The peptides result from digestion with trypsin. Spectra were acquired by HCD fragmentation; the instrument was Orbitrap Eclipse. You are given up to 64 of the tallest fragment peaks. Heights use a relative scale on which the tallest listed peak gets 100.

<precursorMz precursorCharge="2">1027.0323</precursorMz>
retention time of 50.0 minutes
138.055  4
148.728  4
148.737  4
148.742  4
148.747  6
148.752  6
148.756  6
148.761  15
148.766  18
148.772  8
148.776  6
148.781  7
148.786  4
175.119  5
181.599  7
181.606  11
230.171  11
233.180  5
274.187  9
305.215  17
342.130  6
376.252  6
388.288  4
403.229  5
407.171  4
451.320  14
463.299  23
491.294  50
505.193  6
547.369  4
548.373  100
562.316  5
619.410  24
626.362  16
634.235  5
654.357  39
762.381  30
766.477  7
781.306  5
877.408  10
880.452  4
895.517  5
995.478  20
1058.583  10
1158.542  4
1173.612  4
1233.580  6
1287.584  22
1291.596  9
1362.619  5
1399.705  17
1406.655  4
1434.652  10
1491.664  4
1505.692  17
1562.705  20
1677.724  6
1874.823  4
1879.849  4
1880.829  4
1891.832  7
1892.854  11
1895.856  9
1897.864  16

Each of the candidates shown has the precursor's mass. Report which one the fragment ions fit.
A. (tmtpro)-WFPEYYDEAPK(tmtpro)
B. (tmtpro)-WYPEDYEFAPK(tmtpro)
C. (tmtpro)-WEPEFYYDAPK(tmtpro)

B, sequence (tmtpro)-WYPEDYEFAPK(tmtpro). How many b and y ions match? 6 for A, 16 for B and 6 for C.

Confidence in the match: 0.99
Fragment matches:
451.320,y1
548.373,y2
619.410,y3
766.477,y4
895.517,y5
1058.583,y6
1173.612,y7
1399.705,y9
491.294,b1
654.357,b2
880.452,b4
995.478,b5
1158.542,b6
1287.584,b7
1434.652,b8
1505.692,b9
463.299,a1
626.362,a2
1406.655,a8
342.130,int PED
505.193,int YPED
634.235,int PEDYE
781.306,int PEDYEF
305.215,intact tag